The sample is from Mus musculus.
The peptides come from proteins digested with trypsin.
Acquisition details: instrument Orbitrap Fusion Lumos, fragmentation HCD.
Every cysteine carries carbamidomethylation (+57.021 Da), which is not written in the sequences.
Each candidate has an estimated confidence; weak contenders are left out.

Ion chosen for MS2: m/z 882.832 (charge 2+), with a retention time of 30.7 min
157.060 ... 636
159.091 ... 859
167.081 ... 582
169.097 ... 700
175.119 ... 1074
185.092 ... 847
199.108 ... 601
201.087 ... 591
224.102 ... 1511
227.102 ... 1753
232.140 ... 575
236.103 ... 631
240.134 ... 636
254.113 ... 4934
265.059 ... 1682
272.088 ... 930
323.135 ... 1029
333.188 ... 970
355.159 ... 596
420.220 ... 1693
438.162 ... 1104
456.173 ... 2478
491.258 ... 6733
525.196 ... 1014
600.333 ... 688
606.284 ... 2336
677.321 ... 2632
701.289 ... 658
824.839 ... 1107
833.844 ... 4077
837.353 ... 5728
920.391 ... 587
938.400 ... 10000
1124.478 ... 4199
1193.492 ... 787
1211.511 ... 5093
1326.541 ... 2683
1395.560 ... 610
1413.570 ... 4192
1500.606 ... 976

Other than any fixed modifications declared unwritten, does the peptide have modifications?
Yep: phosphorylation on S1.

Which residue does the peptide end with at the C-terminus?
Arginine (R)

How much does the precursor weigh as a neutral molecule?
1763.649 Da, the result of (m/z minus 1.00728) times 2.

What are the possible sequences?
S[Phospho]PSSDSWTCADASTGR
Assignment confidence: very high

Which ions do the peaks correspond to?
175.119: y1; 232.140: y2; 333.188: y3; 420.220: y4; 491.258: y5; 606.284: y6; 677.321: y7; 837.353: y8; 938.400: y9; 1124.478: y10; 1211.511: y11; 1326.541: y12; 1413.570: y13; 1500.606: y14; 265.059: b2; 920.391: y9-H2O; 1193.492: y11-H2O; 1395.560: y13-H2O; 167.081: b2-H3PO4; 254.113: b3-H3PO4; 456.173: b5-H3PO4; 833.844: precursor-H3PO4^2; 185.092: internal PS; 159.091: W immonium

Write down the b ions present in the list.
b2.

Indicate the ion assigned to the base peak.
m/z: 938.400 | Ion: y9 | Description: the last 9 residues (TCADASTGR), charge 1+

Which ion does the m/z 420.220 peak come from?
m/z 420.220, ion y4, the last 4 residues (STGR), charge 1+.

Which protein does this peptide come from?
ADP-ribosylation factor GTPase-activating protein 1 (Arfgap1, Q9EPJ9), residues 342 to 357.